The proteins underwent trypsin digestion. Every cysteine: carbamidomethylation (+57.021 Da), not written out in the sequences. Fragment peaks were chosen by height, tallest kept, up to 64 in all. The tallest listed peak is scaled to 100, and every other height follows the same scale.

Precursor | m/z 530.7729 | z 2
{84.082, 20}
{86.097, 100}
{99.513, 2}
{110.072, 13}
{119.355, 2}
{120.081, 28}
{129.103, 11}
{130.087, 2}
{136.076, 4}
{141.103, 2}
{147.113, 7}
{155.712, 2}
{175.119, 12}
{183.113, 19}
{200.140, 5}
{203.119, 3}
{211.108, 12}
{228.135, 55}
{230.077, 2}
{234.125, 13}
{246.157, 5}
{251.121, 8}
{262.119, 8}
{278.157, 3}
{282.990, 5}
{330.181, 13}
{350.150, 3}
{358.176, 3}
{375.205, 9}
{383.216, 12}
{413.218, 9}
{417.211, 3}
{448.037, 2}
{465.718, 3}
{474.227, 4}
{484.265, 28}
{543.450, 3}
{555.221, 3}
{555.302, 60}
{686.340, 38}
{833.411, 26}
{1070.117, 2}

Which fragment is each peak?
- 86.097: immonium L/I
- 110.072: immonium H
- 120.081: immonium F
- 175.119: y1
- 200.140: a2
- 211.108: b2-NH3
- 228.135: b2
- 234.125: y4-NH3^2
- 246.157: y2
- 262.119: int. NF
- 278.157: y5^2
- 358.176: b3-NH3
- 375.205: b3
- 383.216: y3
- 417.211: y7^2
- 465.718: y8-NH3^2
- 474.227: y8^2
- 484.265: y4
- 555.302: y5
- 686.340: y6
- 833.411: y7

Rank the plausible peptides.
{"INFMATHAR": "confident"}

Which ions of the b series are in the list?
b2 and b3.

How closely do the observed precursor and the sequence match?
m/z (calc) = 530.7715; error = +2.7 ppm.